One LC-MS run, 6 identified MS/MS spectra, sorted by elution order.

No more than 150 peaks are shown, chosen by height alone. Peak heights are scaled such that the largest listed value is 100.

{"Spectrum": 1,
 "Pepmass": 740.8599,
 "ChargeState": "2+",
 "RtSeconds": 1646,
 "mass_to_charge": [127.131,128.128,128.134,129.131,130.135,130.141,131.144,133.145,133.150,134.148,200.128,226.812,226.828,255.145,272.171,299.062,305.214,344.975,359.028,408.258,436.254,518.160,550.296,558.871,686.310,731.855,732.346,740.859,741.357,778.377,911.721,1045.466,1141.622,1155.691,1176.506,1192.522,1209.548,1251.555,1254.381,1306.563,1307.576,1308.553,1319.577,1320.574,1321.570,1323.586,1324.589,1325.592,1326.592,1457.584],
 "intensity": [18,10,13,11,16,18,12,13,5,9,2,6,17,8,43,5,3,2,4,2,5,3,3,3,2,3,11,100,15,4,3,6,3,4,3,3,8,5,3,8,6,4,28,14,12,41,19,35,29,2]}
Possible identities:
  (+304.21)-MNNNNSTEPR (highly likely, 90%)
Chemical formula: C52[13C]7H98N18[15N]2O22S
Monoisotopic mass: 1479.7061 Da
Cleavages seen: 4 of 9
Protein match: Regulator of nucleoside diphosphate kinase (rnk, Q6MQZ8)
Protein positions: 1-10
Annotation:
reporter 127.131
reporter 128.128
reporter 128.134
reporter 129.131
reporter 130.135
reporter 130.141
reporter 131.144
reporter 133.145
reporter 133.150
reporter 134.148
y2-NH3 255.145
y2 272.171
cleaved tag 305.214
a1 408.258
b1 436.254
b2 550.296
y6-NH3 686.310
parent-H2O++ 731.855
parent-NH3++ 732.346
parent++ 740.859
parent++ iso1 741.357
b4 778.377
y9 1045.466
b8-NH3 1192.522
b8 1209.548

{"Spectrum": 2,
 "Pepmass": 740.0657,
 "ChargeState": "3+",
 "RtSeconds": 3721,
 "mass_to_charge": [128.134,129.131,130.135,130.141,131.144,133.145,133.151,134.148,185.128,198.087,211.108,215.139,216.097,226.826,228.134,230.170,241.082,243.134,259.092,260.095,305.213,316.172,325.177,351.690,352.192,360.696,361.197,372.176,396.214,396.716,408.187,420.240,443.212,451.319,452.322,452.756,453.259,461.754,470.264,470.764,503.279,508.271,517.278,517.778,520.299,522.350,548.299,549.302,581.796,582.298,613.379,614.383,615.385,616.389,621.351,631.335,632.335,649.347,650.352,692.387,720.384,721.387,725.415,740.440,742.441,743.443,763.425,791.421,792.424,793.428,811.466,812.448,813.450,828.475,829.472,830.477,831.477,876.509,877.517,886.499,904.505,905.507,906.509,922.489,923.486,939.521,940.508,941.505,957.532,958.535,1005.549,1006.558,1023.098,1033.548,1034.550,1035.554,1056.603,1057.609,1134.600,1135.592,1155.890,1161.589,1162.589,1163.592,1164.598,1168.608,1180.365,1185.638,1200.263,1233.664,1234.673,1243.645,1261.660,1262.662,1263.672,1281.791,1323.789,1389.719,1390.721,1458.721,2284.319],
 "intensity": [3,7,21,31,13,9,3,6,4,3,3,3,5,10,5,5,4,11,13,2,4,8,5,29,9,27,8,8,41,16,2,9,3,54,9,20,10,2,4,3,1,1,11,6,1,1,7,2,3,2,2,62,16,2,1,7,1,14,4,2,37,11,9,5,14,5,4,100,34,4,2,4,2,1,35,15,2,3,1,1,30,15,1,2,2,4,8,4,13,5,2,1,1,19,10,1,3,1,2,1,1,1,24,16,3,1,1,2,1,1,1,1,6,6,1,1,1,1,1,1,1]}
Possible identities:
  (+304.21)-DQTAALEEVQSQYK(+304.21) (almost certain, 99%)
Chemical formula: C84[13C]14H158N20[15N]4O33
Monoisotopic mass: 2217.1774 Da
Cleavages seen: 13 of 13
Protein match: Bdellovibrio beta-sandwich domain-containing protein (Bd1859, Q6MLZ4)
Protein positions: 448-461
Annotation:
reporter 128.134
reporter 129.131
reporter 130.135
reporter 130.141
reporter 131.144
reporter 133.145
reporter 133.151
reporter 134.148
AL internal 185.128
QS-H2O internal 198.087
LE-CO internal 215.139
QS internal 216.097
VQ internal 228.134
EE-H2O internal 241.082
LE internal 243.134
EE internal 259.092
EE internal iso1 260.095
cleaved tag 305.213
LEE internal 372.176
b1 420.240
ALEE internal 443.212
y1 451.319
y1 iso1 452.322
y5-H2O++ 470.264
y5-H2O++ iso1 470.764
a2 520.299
b2 548.299
b2 iso1 549.302
y2 614.383
y2 iso1 615.385
y2 iso2 616.389
a3 621.351
b3-H2O 631.335
b3-H2O iso1 632.335
b3 649.347
b3 iso1 650.352
a4 692.387
b4 720.384
b4 iso1 721.387
y3-NH3 725.415
y3 742.441
y3 iso1 743.443
a5 763.425
b5 791.421
b5 iso1 792.424
b5 iso2 793.428
y4-H2O 811.466
y4-NH3 812.448
y4-NH3 iso1 813.450
y4 829.472
y4 iso1 830.477
y4 iso2 831.477
a6 876.509
a6 iso1 877.517
b6-H2O 886.499
b6 904.505
b6 iso1 905.507
b6 iso2 906.509
y5-H2O 939.521
y5-NH3 940.508
y5-NH3 iso1 941.505
y5 957.532
y5 iso1 958.535
a7 1005.549
a7 iso1 1006.558
b7 1033.548
b7 iso1 1034.550
b7 iso2 1035.554
y6 1056.603
y6 iso1 1057.609
a8 1134.600
b8 1162.589
b8 iso1 1163.592
b8 iso2 1164.598
y7-NH3 1168.608
y7 1185.638
a9 1233.664
b9-H2O 1243.645
b9 1261.660
b9 iso1 1262.662
b9 iso2 1263.672
b10 1389.719
b10 iso1 1390.721

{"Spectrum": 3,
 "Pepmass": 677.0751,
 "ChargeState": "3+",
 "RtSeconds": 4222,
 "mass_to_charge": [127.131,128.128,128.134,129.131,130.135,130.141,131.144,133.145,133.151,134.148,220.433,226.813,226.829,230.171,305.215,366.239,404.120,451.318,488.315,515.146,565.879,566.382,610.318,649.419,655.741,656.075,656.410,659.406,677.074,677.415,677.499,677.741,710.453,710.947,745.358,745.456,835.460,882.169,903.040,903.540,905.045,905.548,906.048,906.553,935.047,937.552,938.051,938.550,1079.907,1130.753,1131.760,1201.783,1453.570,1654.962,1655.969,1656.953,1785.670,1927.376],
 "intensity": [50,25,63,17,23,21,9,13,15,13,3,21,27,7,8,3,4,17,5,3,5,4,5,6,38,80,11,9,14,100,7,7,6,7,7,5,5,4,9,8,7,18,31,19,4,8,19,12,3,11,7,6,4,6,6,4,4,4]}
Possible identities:
  (+304.21)-GM(+15.99)TFAAPIK(+304.21)VTLR (highly likely, 90%)
Chemical formula: C80[13C]14H159N19[15N]4O23S
Monoisotopic mass: 2028.2051 Da
Cleavages seen: 4 of 12
Protein match: DNA-directed RNA polymerase subunit beta (rpoB, Q6MJ09)
Protein positions: 105-117
Annotation:
reporter 127.131
reporter 128.128
reporter 128.134
reporter 129.131
reporter 130.135
reporter 130.141
reporter 131.144
reporter 133.145
reporter 133.151
reporter 134.148
cleaved tag 305.215
y4 488.315
y7++ 565.879
y7++ iso1 566.382
b3 610.318
parent-CH4SO+++ 655.741
parent-CH4SO+++ iso1 656.075
parent-CH4SO+++ iso2 656.410
parent+++ 677.074
y10++ 710.453
b6-CH4SO 835.460
y7 1130.753
y7 iso1 1131.760
y8 1201.783

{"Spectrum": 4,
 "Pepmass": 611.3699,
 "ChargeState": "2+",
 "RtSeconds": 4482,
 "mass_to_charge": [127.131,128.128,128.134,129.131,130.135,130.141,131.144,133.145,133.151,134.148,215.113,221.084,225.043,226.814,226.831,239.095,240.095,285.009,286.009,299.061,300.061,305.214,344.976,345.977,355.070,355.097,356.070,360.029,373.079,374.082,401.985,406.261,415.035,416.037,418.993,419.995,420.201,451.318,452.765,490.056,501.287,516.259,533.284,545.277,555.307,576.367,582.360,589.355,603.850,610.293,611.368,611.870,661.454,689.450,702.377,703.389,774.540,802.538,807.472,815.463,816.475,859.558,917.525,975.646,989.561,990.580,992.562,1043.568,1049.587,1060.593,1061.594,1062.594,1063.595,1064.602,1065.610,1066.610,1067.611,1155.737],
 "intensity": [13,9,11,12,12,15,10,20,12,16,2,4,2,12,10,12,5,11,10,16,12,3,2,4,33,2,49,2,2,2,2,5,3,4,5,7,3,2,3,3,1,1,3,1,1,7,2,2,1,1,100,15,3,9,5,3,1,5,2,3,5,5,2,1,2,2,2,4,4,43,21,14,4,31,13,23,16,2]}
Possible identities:
  (+304.21)-TLGILGMGR (highly likely, 90%)
Chemical formula: C47[13C]7H97N13[15N]2O14S
Monoisotopic mass: 1220.7236 Da
Cleavages seen: 6 of 8
Protein match: Hxdroxypyruvate reductase (Bd3195, Q6MIG3)
Protein positions: 149-157
Annotation:
reporter 127.131
reporter 128.128
reporter 128.134
reporter 129.131
reporter 130.135
reporter 130.141
reporter 131.144
reporter 133.145
reporter 133.151
reporter 134.148
y2-NH3 215.113
cleaved tag 305.214
b1 406.261
y4 420.201
y5-NH3 516.259
y5 533.284
b3 576.367
parent++ 611.368
parent++ iso1 611.870
a4 661.454
b4 689.450
y7 703.389
a5 774.540
b5 802.538
y8 816.475
b6 859.558

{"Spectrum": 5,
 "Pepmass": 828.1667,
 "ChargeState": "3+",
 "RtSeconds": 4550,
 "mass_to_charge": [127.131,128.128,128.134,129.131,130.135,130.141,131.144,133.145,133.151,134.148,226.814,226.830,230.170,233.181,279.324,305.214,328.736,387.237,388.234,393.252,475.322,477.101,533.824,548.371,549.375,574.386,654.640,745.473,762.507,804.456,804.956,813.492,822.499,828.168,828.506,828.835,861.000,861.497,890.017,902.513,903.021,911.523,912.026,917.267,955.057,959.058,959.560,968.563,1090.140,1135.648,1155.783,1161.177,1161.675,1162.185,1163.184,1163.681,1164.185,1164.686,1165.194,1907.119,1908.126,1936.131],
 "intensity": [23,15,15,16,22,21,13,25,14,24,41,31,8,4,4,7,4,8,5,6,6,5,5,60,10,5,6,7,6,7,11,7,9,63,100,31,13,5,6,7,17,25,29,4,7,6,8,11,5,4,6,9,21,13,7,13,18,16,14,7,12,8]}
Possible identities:
  (+304.21)-GIVTFSRPTTATAITIPK(+304.21) (highly likely, 90%)
Chemical formula: C101[13C]14H194N24[15N]4O31
Monoisotopic mass: 2481.4816 Da
Cleavages seen: 7 of 17
Protein match: Uncharacterized protein (Bd3026, Q6MIW9)
Protein positions: 733-750
Annotation:
reporter 127.131
reporter 128.128
reporter 128.134
reporter 129.131
reporter 130.135
reporter 130.141
reporter 131.144
reporter 133.145
reporter 133.151
reporter 134.148
cleaved tag 305.214
b2 475.322
y2 548.371
y2 iso1 549.375
b3 574.386
y4-NH3 745.473
y4 762.507
b13++ 804.456
b13++ iso1 804.956
b5 822.499
parent+++ 828.168
parent+++ iso1 828.506
parent+++ iso2 828.835
b14++ 861.000
b14++ iso1 861.497
b15-H2O++ 902.513
b15-NH3++ 903.021
b15++ 911.523
b15++ iso1 912.026
y15++ 955.057
b16-H2O++ 959.058
b16-H2O++ iso1 959.560

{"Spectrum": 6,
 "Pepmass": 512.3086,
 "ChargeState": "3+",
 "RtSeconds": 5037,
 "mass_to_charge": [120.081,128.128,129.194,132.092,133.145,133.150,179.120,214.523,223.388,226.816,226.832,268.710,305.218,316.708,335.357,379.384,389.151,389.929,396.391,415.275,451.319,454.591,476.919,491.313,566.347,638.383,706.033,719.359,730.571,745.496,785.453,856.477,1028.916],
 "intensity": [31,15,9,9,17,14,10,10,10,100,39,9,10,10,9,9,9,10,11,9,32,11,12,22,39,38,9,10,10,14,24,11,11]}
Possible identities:
  (+304.21)-SVFFALDK(+304.21) (almost certain, 99%)
Chemical formula: C61[13C]14H117N11[15N]4O18
Monoisotopic mass: 1533.9052 Da
Cleavages seen: 5 of 7
Protein match: Mg2+ and Co2+ transporter (corB, Q6MP82)
Protein positions: 202-209
Annotation:
immonium F 120.081
reporter 128.128
reporter 133.145
reporter 133.150
y1 451.319
b2 491.313
y2 566.347
b3 638.383
b4 785.453

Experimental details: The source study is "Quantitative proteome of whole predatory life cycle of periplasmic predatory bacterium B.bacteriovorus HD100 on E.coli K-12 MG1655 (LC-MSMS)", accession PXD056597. The sample derives from Bdellovibrio bacteriovorus HD100. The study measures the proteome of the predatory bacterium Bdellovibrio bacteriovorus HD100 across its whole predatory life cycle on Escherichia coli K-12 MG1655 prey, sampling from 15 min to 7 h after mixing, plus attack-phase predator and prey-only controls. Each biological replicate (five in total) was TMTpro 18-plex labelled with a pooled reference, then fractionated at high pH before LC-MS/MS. Experimental condition: strain: HD100 and K-12 MG1655; material: cell pellet; genotype: wild type; medium: Ca/HEPES buffer. Protease for the digest: trypsin. Data acquired on Orbitrap Fusion Lumos.